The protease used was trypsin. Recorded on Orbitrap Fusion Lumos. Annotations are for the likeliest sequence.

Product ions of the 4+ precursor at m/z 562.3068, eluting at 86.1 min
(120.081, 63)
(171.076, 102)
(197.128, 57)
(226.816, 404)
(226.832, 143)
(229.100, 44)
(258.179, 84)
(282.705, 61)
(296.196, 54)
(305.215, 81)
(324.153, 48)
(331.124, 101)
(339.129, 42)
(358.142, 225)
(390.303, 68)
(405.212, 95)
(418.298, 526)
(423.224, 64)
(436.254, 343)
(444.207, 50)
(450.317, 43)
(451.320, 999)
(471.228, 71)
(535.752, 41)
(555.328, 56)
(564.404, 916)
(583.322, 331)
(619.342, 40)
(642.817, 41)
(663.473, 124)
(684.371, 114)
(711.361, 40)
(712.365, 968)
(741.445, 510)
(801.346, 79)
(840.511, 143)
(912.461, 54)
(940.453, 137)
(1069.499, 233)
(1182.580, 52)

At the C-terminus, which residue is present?
Lysine (K).

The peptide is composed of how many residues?
Residues: 14.

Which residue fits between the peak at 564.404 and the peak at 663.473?
gap=99.069; residue=valine (V); residue mass=99.068

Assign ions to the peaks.
m/z 451.32: y1 +K(tmtpro)
m/z 564.40: y2 +I
m/z 282.71: y2^2
m/z 663.47: y3 +V
m/z 436.25: b1 +(tmtpro)-M
m/z 583.32: b2 +F
m/z 712.37: b3 +E
m/z 940.45: b5 +PM
m/z 1069.50: b6 +E
m/z 1182.58: b7 +L
m/z 555.33: a2
m/z 684.37: a3
m/z 912.46: a5
m/z 229.10: int(PM)
m/z 331.12: int(TND)
m/z 358.14: int(EPM)
m/z 444.21: int(LTND)
m/z 471.23: int(PMEL)
m/z 120.08: imm. F
m/z 305.22: tag ion

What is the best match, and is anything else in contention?
(tmtpro)-MFEPMELTNDAVIK(tmtpro)
Conf.: 99%

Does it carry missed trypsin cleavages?
None.

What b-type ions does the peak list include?
b1, b2, b3, b5, b6 and b7.